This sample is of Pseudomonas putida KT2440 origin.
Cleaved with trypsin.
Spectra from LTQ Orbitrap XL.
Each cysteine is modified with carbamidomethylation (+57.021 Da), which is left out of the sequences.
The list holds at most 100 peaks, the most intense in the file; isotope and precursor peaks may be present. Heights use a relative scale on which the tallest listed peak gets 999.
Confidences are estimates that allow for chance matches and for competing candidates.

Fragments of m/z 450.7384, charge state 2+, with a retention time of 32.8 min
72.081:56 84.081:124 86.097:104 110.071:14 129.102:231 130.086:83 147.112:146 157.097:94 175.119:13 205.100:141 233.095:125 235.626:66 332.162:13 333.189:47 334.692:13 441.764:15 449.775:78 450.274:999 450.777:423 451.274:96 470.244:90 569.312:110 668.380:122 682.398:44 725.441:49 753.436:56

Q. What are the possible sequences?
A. TMVVHGTR, 99%

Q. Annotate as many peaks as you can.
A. y1 +R 175.119; y3 +GT 333.189; y4 +H 470.244; y4^2+ 235.626; y5 +V 569.312; y6 +V 668.380; y6^2+ 334.692; b2 +TM 233.095; b3 +V 332.162; a2 205.100; V immonium 72.081; H immonium 110.071

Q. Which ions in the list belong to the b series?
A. b2 and b3.

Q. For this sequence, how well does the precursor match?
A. The deviation from the calculated m/z of 450.7396 is -2.7 ppm.

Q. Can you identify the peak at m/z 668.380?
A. The signal at m/z 668.380 is annotated y6: the last 6 residues (VVHGTR), charge 1+.